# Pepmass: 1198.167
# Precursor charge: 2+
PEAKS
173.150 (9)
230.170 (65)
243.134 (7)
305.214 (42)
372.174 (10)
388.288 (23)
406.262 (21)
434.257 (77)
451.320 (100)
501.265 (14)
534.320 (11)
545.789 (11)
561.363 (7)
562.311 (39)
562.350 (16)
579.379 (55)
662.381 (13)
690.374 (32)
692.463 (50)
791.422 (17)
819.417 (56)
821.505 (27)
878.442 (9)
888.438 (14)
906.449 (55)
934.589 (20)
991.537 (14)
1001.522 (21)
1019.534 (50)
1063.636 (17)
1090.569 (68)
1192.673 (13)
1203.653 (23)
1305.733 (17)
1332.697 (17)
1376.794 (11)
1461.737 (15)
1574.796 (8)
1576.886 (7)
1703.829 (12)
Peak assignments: y1 +K(+304.21) = 451.32, y2 +Q = 579.38, y3 +L = 692.46, y4 +E = 821.51, y5 +L = 934.59, y6 +E = 1063.64, y7 +E = 1192.67, y9 +AL = 1376.79, b1 +(+304.21)-E = 434.26, b2 +Q = 562.31, b3 +Q = 690.37, b4 +E = 819.42, b5 +S = 906.45, b6 +L = 1019.53, b7 +A = 1090.57, b8 +L = 1203.65, b9 +E = 1332.70, b10 +E = 1461.74, y2-H2O = 561.36, y2-NH3 = 562.35, b5-H2O = 888.44, b6-H2O = 1001.52, a1 = 406.26, a2 = 534.32, a3 = 662.38, a4 = 791.42, a6 = 991.54, int LE = 243.13, int LEE = 372.17, cleaved tag = 305.21
Proposed peptide: (+304.21)-EQQESLALEELELQK(+304.21)
Assignment confidence: 99%
Mods: a TMTpro tag on the N-terminus and a TMTpro tag on K15
Monoisotopic mass: 2394.3139 Da
Intensity explained: 84%
Protein: Golgin subfamily A member 4 (GOLGA4, Q13439)
Protein positions: 530-544
Taxon: Homo sapiens

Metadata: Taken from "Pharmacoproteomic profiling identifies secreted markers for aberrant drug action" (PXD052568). The origin of the sample is Homo sapiens. Digestion protease: trypsin.